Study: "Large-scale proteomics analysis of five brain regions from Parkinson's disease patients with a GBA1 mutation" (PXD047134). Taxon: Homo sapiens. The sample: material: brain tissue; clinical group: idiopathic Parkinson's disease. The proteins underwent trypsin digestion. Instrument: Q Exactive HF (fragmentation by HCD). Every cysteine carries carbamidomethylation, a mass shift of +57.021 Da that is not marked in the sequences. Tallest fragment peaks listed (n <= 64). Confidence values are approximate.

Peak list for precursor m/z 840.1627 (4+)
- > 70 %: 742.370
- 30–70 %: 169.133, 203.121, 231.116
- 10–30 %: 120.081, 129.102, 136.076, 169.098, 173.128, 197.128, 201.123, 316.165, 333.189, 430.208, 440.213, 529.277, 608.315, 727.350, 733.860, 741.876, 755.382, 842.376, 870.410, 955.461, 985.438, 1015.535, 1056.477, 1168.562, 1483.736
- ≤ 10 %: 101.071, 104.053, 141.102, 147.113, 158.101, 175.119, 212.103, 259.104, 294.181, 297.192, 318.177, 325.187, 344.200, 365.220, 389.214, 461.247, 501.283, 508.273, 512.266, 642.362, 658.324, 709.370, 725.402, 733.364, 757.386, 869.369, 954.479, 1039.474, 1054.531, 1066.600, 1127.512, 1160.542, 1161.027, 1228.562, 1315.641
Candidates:
* MVIPGGIDVNTYLQKPSQGMTAADDFFQGTR	probable
Formula: C147H229N39O47S2; Theoretical neutral mass: 3356.6169 Da; Precursor mass error: +1.4 ppm; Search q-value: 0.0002; Stretches of unproven order: M1-V2, P4-M20, G29-T30
Peak annotations: 101.071 [imm Q], 104.053 [imm M], 120.081 [imm F], 136.076 [imm Y], 175.119 [y(1)], 203.121 [a(2)], 212.103 [PGG internal], 231.116 [b(2)], 316.165 [y(3)-NH3], 325.187 [IPGG internal], 333.189 [y(3)], 344.200 [b(3)], 440.213 [PGGID internal], 461.247 [y(4)], 608.315 [y(5)], 755.382 [y(6)], 870.410 [y(7)], 985.438 [y(8)], 1056.477 [y(9)], 1127.512 [y(10)], 1228.562 [y(11)]